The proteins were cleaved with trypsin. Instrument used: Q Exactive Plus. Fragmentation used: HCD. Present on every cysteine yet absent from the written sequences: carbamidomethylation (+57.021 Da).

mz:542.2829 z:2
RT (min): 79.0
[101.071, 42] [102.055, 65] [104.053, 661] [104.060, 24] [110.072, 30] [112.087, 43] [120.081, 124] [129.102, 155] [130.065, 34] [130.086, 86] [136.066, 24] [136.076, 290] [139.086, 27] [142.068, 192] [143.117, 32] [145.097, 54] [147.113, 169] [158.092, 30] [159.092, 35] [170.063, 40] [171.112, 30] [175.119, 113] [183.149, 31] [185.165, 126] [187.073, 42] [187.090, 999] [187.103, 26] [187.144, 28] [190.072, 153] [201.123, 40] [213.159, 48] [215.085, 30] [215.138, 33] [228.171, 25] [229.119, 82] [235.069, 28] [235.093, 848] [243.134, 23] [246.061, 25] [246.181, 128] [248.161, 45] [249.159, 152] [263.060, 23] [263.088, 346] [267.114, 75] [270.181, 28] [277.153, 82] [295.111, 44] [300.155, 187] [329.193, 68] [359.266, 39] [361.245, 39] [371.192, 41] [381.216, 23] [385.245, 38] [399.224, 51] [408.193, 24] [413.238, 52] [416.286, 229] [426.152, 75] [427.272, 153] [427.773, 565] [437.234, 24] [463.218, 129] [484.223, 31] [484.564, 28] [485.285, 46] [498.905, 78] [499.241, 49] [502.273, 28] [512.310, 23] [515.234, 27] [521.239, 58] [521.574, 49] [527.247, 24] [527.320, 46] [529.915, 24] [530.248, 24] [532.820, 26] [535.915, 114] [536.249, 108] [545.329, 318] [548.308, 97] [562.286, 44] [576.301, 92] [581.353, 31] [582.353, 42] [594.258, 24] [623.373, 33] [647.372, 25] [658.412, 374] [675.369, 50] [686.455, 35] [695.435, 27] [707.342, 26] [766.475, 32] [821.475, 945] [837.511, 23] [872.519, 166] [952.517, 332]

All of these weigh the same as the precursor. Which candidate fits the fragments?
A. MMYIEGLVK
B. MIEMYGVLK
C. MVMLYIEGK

Option A, MMYIEGLVK.

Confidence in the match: 0.99
Annotation:
E immonium 102.055
M immonium 104.053
y_1-H2O 129.102
y_1-NH3 130.086
Y immonium 136.076
int(GL-CO) 143.117
y_1 147.113
int(GL) 171.112
int(EG) 187.073
int(IE-CO) 215.138
y_2-H2O 228.171
a_2 235.093
int(IE) 243.134
y_2 246.181
int(YI-CO) 249.159
b_2 263.088
int(MY-CO) 267.114
int(YI) 277.153
int(MY) 295.111
int(IEG) 300.155
y_3 359.266
int(MYI) 408.193
int(IEGL) 413.238
y_4 416.286
b_3 426.152
int(YIEG) 463.218
y_5-H2O 527.320
y_5 545.329
y_6 658.412
y_7 821.475
y_8 952.517
Probably co-isolated: VLGESLLVVR, 2+, precursor 542.84. Ions: y_1 175.119, b_2 213.159, b_3 270.181, b_4 399.224, y_6 686.455, y_8 872.519